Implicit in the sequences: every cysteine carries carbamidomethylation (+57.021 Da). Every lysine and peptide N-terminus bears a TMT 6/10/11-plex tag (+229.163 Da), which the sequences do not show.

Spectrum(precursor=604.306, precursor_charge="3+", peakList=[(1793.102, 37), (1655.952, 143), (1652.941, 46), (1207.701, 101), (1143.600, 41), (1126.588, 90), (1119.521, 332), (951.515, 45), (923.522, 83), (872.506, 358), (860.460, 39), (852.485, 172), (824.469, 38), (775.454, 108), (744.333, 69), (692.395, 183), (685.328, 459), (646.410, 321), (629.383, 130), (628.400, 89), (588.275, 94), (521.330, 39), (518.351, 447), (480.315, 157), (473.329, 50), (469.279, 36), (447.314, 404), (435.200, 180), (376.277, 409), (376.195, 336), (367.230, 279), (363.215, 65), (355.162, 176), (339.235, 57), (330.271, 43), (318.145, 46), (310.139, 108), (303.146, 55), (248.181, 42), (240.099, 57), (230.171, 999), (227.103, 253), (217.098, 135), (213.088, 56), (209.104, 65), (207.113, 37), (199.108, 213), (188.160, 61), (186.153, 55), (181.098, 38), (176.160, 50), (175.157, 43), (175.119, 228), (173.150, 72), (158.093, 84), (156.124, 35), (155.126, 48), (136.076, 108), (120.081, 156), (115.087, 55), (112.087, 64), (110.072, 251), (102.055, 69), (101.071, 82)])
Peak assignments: 175.12 y(1)+ +R, 376.20 y(4)+ +GSG, 588.28 y(6)+ +PD, 685.33 y(7)+ +P, 1119.52 y(10)+ +YRD, 367.23 b(1)+ +H, 480.32 b(2)+ +L, 692.40 b(4)+ +PD, 1126.59 b(7)+ +YRD, 158.09 y(1)-NH3+, 339.24 a(1)+, 310.14 internal DPP, 435.20 internal DYR, 744.33 internal PDYRDP, 110.07 Imm-H, 112.09 Imm-R-NH3, 136.08 Imm-Y, 230.17 whole tag
Peptide matches:
1. HLPDYRDPPDGSGR 99%
Mods: only the fixed ones
Theoretical neutral mass: 1809.8961 Da
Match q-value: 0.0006
Source protein: CDKN2AIP N-terminal-like protein (CDKN2AIPNL, Q96HQ2)
Order not fixed by the main ion series: P3-D4, Y5-D7, P9-D10, G11-G13

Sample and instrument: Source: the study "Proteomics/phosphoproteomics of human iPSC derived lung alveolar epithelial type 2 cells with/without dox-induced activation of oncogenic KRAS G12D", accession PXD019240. Source species: Homo sapiens. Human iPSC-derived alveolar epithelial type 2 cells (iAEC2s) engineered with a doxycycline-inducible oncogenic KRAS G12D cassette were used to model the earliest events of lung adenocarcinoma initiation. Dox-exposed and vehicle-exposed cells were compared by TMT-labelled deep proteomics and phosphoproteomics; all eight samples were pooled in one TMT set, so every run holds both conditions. The sample: strain: iPSC line with NKX2-1 GFP and SFTPC tdTomato reporters; material: iPSC-derived alveolar epithelial type 2 cells; genotype: doxycycline-inducible KRAS G12D in AAVS1; extract: whole proteome; tmt mix: doxycycline vs vehicle. The enzyme used for digestion was trypsin. MS used: Q Exactive HF-X. Peaks come from MaxQuant's processed lists, in which most multiply charged fragments are given as 1+.